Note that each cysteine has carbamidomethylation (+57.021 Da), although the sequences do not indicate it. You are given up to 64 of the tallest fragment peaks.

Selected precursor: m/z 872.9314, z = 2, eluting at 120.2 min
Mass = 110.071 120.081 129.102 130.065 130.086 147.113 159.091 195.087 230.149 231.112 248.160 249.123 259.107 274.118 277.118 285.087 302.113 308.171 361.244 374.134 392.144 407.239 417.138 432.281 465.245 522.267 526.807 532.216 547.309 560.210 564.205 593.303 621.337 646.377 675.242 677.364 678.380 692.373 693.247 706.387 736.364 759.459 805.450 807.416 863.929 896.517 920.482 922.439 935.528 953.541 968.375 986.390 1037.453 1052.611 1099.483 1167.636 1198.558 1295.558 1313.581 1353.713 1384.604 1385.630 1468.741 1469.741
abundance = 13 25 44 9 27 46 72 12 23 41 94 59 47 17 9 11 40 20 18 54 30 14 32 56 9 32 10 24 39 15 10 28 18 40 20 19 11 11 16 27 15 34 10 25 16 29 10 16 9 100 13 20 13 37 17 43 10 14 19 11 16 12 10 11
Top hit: EFDWDVGHLVDALTK
Reliability: firm, 99%
Elemental formula: C80H117N19O25
Monoisotopic mass: 1743.8468 Da
Error: +0.8 ppm
Explained intensity: 80%
Cleavages seen: 13 of 14
Taxon: Helicobacter cinaedi
Ion assignments: imm. H = 110.071; imm. F = 120.081; y_1-H2O = 129.102; y_1-NH3 = 130.086; y_1 = 147.113; imm. W = 159.091; int GH = 195.087; y_2-H2O = 230.149; y_2 = 248.160; a_2 = 249.123; b_2-H2O = 259.107; int DW-CO = 274.118; b_2 = 277.118; int DW = 302.113; int GHL = 308.171; y_3 = 361.244; b_3-H2O = 374.134; b_3 = 392.144; int VGHL = 407.239; int DWD = 417.138; y_4 = 432.281; int HLVD = 465.245; y_10^2+ = 526.807; y_5 = 547.309; b_4-H2O = 560.210; int FDWD = 564.205; y_6 = 646.377; b_5-H2O = 675.242; y_12^2+ = 677.364; b_5 = 693.247; y_7 = 759.459; p-H2O^2+ = 863.929; y_8 = 896.517; y_9-H2O = 935.528; y_9 = 953.541; b_8 = 986.390; y_10 = 1052.611; b_9 = 1099.483; y_11 = 1167.636; b_10 = 1198.558; b_11-H2O = 1295.558; b_11 = 1313.581; y_12 = 1353.713; b_12 = 1384.604; y_13 = 1468.741; y_13 13C = 1469.741

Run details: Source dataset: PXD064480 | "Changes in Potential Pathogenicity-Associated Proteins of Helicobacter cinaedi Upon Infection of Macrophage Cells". The biological source of the sample is Helicobacter cinaedi CCUG 18818 = ATCC BAA-847. The sample: strain: ATCC BAA-847. The proteins had been digested by trypsin. MS used: Q Exactive HF.